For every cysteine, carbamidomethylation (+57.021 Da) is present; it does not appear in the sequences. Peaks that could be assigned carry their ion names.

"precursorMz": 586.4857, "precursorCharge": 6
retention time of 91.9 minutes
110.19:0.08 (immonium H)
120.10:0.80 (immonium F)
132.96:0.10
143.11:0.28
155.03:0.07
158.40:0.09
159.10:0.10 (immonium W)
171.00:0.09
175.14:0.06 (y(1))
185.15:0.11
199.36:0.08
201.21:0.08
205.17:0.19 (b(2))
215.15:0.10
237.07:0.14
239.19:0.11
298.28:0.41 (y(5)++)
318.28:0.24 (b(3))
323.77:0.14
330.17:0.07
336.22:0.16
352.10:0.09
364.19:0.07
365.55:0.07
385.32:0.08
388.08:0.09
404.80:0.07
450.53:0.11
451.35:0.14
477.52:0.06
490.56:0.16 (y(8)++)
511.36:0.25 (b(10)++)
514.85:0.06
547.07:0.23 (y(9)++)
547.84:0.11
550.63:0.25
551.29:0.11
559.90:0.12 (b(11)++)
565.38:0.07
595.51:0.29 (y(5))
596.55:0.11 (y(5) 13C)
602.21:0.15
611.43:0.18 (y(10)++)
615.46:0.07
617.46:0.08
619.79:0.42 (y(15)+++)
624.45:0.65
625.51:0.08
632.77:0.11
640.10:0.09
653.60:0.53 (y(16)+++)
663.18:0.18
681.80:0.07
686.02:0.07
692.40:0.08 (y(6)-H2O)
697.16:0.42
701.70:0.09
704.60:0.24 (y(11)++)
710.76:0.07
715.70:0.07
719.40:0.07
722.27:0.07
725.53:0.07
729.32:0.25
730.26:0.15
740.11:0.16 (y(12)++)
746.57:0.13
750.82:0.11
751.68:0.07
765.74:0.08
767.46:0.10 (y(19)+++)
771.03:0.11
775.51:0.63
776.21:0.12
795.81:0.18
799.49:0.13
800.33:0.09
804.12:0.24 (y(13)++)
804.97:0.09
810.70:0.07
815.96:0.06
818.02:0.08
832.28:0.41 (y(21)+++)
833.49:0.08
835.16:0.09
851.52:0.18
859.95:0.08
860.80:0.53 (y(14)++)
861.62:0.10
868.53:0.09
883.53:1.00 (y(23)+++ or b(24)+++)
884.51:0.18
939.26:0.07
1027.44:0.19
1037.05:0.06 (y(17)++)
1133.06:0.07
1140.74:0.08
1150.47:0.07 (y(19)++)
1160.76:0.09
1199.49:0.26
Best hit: FGLVDVVHPGPPLLDTHLQAWELLRDPSHVR
Est. probability: 99%
Chemical formula: C162H249N45O43 | Monoisotopic mass: 3512.8681 Da | Error: +0.7 ppm | Share of listed intensity explained: 43% | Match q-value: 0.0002 | Residues the ladder does not order: F1-G2, V4-G10, L24-D26, P27-V30

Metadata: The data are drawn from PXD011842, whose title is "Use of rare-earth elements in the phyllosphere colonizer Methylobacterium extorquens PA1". Sample species: Methylorubrum extorquens PA1. Sample conditions: strain: PA1; material: bacterial cells. Protease used: trypsin. Mass spectrometer Orbitrap Fusion, fragmentation HCD. Fragment tolerance: 0.5 m/z.